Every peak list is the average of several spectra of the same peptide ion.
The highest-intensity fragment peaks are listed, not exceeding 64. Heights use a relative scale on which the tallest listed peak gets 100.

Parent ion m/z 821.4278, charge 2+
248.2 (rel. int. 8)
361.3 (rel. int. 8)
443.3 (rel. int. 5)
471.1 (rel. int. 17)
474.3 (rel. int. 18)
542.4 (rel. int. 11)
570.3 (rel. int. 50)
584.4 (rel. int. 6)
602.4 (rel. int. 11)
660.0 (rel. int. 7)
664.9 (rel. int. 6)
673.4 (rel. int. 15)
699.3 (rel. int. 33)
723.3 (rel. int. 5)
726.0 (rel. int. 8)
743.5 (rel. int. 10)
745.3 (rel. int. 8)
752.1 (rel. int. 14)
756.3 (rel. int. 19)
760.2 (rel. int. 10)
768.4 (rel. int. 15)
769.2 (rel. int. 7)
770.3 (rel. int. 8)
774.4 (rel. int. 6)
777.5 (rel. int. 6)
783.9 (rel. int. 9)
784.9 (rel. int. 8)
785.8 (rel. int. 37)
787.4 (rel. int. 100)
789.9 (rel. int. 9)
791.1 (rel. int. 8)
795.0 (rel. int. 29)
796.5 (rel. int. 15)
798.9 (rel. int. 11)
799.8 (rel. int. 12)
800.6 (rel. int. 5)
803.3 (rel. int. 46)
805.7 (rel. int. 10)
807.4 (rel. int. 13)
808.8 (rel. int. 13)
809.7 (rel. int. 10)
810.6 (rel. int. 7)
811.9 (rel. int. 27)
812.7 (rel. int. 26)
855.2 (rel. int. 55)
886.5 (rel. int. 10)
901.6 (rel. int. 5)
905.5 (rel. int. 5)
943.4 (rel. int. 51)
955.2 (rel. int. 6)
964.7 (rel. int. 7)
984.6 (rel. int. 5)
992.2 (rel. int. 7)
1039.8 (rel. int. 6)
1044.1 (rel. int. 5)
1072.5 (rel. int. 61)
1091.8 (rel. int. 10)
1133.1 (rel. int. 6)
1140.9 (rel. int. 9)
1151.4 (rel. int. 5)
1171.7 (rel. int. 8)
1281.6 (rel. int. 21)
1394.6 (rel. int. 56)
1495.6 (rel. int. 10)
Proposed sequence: Q[Gln->pyro-Glu]PDFVEGVNAQLITK
Confidence: 99%
Formula: C74H116N18O24; Calculated monoisotopic mass: 1640.8410 Da; Intensity explained: 54%; Bonds covered: 12 of 14
Marked peaks: 248.2 [y2], 361.3 [y3], 474.3 [y4], 602.4 [y5], 673.4 [y6], 787.4 [y7], 886.5 [y8], 943.4 [y9], 1072.5 [y10], 1171.7 [y11], 660.0 [y12++], 471.1 [b4], 570.3 [b5], 699.3 [b6], 756.3 [b7], 855.2 [b8], 1281.6 [b12], 1394.6 [b13], 1495.6 [b14], 584.4 [y5-H2O], 1151.4 [b11-NH3], 443.3 [a4]

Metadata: The sample was prepared from Schizosaccharomyces pombe. Ion dissociation was performed by CID. Fragment masses are of low resolution, good to about 0.5 m/z.